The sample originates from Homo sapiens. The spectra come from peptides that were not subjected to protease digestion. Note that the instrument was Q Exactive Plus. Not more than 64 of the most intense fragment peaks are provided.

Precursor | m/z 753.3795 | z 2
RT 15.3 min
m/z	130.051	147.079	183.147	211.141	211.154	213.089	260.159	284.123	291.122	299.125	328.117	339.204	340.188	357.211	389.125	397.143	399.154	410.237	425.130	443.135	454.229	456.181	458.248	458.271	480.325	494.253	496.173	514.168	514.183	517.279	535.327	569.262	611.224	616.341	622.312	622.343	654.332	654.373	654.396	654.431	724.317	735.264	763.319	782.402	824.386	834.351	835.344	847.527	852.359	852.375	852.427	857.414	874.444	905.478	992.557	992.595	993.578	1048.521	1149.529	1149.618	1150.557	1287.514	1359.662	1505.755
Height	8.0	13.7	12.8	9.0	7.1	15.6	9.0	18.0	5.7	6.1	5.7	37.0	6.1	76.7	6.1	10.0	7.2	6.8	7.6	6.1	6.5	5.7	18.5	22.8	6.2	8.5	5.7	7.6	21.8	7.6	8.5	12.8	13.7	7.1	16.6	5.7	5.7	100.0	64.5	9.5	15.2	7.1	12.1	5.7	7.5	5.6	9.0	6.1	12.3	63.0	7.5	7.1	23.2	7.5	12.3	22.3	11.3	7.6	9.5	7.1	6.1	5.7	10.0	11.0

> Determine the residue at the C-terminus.
It is glutamine (Q).

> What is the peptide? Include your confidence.
DDPDAPLQPVTPLQ
Assignment confidence: confident, 99%

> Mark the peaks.
147.079 y1; 260.159 y2; 357.211 y3; 654.373 y6; 992.595 y9; 328.117 b3; 443.135 b4; 514.183 b5; 611.224 b6; 724.317 b7; 852.375 b8; 1149.529 b11; 1359.662 b13; 130.051 y1-NH3; 340.188 y3-NH3; 425.130 b4-H2O; 496.173 b5-H2O; 834.351 b8-H2O; 835.344 b8-NH3; 284.123 int PDA; 410.237 int APLQ; 622.312 int PDAPLQ